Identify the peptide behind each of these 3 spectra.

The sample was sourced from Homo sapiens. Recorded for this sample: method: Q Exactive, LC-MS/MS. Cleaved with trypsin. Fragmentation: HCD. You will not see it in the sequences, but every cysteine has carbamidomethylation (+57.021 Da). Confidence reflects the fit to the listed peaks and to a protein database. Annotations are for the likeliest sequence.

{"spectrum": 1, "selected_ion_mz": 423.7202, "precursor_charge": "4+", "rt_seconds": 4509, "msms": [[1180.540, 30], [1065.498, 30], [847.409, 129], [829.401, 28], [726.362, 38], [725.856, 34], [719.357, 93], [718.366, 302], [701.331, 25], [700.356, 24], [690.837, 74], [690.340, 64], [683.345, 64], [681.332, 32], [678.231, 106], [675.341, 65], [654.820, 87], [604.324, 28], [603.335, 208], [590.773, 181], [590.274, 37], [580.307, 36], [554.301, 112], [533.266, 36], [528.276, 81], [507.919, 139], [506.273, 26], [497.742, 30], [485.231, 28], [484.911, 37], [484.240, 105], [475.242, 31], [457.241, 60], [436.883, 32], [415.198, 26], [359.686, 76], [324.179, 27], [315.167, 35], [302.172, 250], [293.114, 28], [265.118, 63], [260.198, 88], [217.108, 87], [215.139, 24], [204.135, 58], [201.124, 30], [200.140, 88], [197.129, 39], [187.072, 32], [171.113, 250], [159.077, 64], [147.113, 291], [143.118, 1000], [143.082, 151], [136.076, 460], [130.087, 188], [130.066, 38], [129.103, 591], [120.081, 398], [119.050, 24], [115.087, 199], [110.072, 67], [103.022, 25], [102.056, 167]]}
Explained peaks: 102.056 imm E; 115.087 internal-AA-CO; 120.081 imm F; 129.103 y1-H2O; 130.087 y1-NH3; 143.082 internal-AA; 143.118 a2; 147.113 y1; 159.077 internal-DA-CO; 171.113 b2; 187.072 internal-DA; 200.140 internal-AK; 204.135 y2; 302.172 y5^2; 315.167 internal-AKD; 359.686 y6^2; 415.198 y7-H2O^2; 436.883 y11^3; 484.240 y13^3; 497.742 y8^2; 507.919 y14^3; 533.266 y9^2; 590.773 y10^2; 603.335 y5; 654.820 y11^2; 681.332 y12-H2O^2; 690.340 y12^2; 690.837 y12^2 isotope; 701.331 y6-NH3; 718.366 y6; 725.856 y13^2; 726.362 y13^2 isotope; 829.401 y7-H2O; 847.409 y7; 1180.540 y10
First choice: AVAAAKDAFEN[+0.9840]GRWGK
Confidence: high
Calculated mass: 1690.8427 Da | Taxon: Homo sapiens | Precursor neutral mass: 1690.852 Da

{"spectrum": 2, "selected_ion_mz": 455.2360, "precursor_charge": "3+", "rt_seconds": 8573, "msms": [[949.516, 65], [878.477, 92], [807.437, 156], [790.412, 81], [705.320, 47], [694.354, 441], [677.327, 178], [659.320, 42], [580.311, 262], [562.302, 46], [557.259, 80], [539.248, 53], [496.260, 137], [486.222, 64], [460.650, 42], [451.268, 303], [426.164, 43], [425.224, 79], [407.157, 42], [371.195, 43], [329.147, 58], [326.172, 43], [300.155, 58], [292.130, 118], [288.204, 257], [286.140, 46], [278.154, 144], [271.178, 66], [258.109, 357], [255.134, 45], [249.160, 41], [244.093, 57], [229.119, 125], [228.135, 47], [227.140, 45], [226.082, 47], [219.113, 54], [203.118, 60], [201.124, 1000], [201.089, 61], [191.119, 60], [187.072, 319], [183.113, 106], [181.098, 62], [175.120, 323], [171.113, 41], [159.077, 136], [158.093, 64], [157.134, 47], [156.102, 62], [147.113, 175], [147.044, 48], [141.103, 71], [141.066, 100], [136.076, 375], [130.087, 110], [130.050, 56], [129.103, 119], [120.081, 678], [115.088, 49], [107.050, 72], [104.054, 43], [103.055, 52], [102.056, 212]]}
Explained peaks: 102.056 imm E; 136.076 imm Y; 158.093 y1-NH3; 159.077 internal-GE-CO; 171.113 internal-LG; 175.120 y1; 187.072 internal-GE; 201.089 internal-EA; 201.124 a2; 226.082 internal-NE-H2O; 228.135 internal-LN; 229.119 b2; 244.093 internal-NE; 258.109 internal-GEA; 271.178 y2-NH3; 286.140 b3; 288.204 y2; 300.155 internal-LGE; 329.147 internal-GEAA; 371.195 internal-LGEA; 407.157 internal-NEY; 451.268 y3; 486.222 b5; 539.248 b6-H2O; 557.259 b6; 562.302 y4-H2O; 580.311 y4; 677.327 y5-NH3; 694.354 y5; 790.412 y6-NH3; 807.437 y6; 878.477 y7; 949.516 y8
First choice: DLGEAALNEYLR
Confidence: high
Calculated mass: 1362.6779 Da | Taxon: Homo sapiens | Precursor neutral mass: 1362.686 Da

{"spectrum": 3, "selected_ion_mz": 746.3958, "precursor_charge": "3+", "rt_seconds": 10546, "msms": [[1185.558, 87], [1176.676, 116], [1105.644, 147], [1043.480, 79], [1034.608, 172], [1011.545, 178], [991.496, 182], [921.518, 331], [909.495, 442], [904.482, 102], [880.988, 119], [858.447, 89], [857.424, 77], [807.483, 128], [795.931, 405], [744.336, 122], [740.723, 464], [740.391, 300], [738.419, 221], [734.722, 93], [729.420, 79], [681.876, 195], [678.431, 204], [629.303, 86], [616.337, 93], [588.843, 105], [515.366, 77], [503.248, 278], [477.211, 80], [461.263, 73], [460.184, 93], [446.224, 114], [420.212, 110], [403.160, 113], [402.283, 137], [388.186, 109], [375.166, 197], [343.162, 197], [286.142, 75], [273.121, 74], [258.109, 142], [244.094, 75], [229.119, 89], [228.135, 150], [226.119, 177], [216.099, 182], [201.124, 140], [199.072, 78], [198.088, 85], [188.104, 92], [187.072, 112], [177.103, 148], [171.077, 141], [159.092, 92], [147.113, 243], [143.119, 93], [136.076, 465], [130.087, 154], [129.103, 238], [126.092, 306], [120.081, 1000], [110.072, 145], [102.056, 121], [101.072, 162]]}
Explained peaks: 101.072 a1; 102.056 imm E; 120.081 imm F; 126.092 imm K(ac)-NH3; 129.103 y1-H2O; 130.087 y1-NH3; 136.076 imm Y; 143.119 imm K(ac); 147.113 y1; 187.072 internal-GE; 188.104 a2; 198.088 b2-H2O; 199.072 b2-NH3; 201.124 internal-DL-CO; 216.099 b2; 228.135 internal-GK[+42.0106]; 229.119 internal-DL; 244.094 internal-NE; 258.109 internal-GEA; 273.121 b3; 286.142 internal-K[+42.0106]D; 343.162 internal-GK[+42.0106]D; 402.283 y3; 403.160 b4-NH3; 460.184 b5-NH3; 461.263 y7^2; 477.211 b5; 515.366 y4; 588.843 y10^2; 629.303 b6-H2O; 678.431 y5; 681.876 y12^2; 729.420 y13-H2O^2; 738.419 y13^2; 740.391 precursor-H2O^3; 740.723 precursor-NH3^3; 744.336 b7-H2O; 795.931 y14^2; 807.483 y6; 857.424 b8-H2O; 880.988 y15^2; 904.482 y7-NH3; 909.495 y16^2; 921.518 y7; 1011.545 y18^2; 1034.608 y8; 1043.480 b10-H2O; 1105.644 y9; 1176.676 y10; 1185.558 b12-H2O
First choice: QSGFGK[+42.0106]DLGEAALNEYLRVK
Confidence: high
Calculated mass: 2236.1488 Da | Taxon: Homo sapiens | Precursor neutral mass: 2236.166 Da